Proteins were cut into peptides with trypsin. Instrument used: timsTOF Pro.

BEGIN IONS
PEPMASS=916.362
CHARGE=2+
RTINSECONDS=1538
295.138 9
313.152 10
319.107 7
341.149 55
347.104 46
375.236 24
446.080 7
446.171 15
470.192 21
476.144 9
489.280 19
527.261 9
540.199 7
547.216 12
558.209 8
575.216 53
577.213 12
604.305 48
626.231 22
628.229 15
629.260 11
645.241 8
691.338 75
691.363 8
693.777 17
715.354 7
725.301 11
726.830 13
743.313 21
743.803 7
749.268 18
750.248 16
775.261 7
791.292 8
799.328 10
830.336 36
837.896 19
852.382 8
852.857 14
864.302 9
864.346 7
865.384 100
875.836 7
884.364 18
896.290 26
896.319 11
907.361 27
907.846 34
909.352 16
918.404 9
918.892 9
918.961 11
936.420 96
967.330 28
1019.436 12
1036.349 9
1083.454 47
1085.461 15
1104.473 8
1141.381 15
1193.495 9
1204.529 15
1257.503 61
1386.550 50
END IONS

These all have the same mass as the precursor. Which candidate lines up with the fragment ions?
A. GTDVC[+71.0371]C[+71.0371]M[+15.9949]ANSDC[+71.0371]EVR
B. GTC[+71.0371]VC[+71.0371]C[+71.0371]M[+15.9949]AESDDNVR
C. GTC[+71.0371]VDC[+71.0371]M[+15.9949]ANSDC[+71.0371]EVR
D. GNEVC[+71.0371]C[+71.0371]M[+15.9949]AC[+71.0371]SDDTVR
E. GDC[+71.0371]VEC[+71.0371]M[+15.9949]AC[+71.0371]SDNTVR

(E)

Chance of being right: 0.99
Matched peaks:
ion	m/z
y3	375.236
y4	489.280
y5	604.305
y6	691.338
y7	865.384
y8	936.420
y9	1083.454
y10	1257.503
y10^2	629.260
y11	1386.550
y11^2	693.777
y12^2	743.313
y13^2	830.336
b3	347.104
b4	446.171
b5	575.216
b6	749.268
b7	896.290
b8	967.330
b9	1141.381
y8-H2O	918.404
a3	319.107
a5	547.216
p-CH4SO^2	884.364
p-H2O^2	907.361
p-NH3^2	907.846
internal C[+71.0371]VEC[+71.0371]	577.213